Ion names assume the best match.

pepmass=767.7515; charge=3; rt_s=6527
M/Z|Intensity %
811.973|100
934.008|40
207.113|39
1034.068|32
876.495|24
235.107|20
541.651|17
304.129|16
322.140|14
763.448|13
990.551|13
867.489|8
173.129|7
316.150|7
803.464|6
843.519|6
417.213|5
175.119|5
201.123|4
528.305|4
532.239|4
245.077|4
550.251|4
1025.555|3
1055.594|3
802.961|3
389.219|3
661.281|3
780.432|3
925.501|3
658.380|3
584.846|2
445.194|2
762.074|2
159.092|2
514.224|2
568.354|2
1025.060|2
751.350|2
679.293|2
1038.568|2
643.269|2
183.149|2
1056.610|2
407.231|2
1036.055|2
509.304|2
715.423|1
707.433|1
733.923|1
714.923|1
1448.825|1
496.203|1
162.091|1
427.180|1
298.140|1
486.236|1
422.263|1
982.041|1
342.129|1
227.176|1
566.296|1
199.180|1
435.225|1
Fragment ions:
- 173.129: internal-SL-CO
- 175.119: y1
- 201.123: internal-SL
- 207.113: a2
- 235.107: b2
- 245.077: internal-DE
- 298.140: internal-SLD-H2O
- 304.129: b3-H2O
- 316.150: internal-SLD
- 322.140: b3
- 342.129: internal-DEP
- 407.231: a4
- 417.213: b4-H2O
- 422.263: y7(2+)
- 435.225: b4
- 445.194: internal-SLDE
- 528.305: y9(2+)
- 532.239: b5-H2O
- 550.251: b5
- 568.354: internal-PPLFI
- 584.846: y10(2+)
- 658.380: y11(2+)
- 661.281: b6-H2O
- 679.293: b6
- 714.923: y12(2+)
- 715.423: y12(2+) 13C
- 762.074: parent-NH3(3+)
- 763.448: y13(2+)
- 802.961: y14-H2O(2+)
- 803.464: y14-NH3(2+)
- 811.973: y14(2+)
- 843.519: y7
- 867.489: y15-H2O(2+)
- 876.495: y15(2+)
- 925.501: y16-NH3(2+)
- 934.008: y16(2+)
- 982.041: y17-NH3(2+)
- 990.551: y17(2+)
- 1025.060: y18-H2O(2+)
- 1025.555: y18-NH3(2+)
- 1034.068: y18(2+)
- 1038.568: y9-NH3
- 1055.594: y9
Candidate peptides:
1. SFSLDEPPLFIPDNIATIRR (90%)
Formula: C105H165N27O31
Calculated monoisotopic mass: 2300.2165 Da
Matched intensity: 89%
Bond coverage: 12 of 19
Species: Homo sapiens
Measured neutral mass: 2300.233 Da

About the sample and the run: The sample under study is from Homo sapiens. Proteins were proteolysed with trypsin. Fragmentation was carried out by HCD.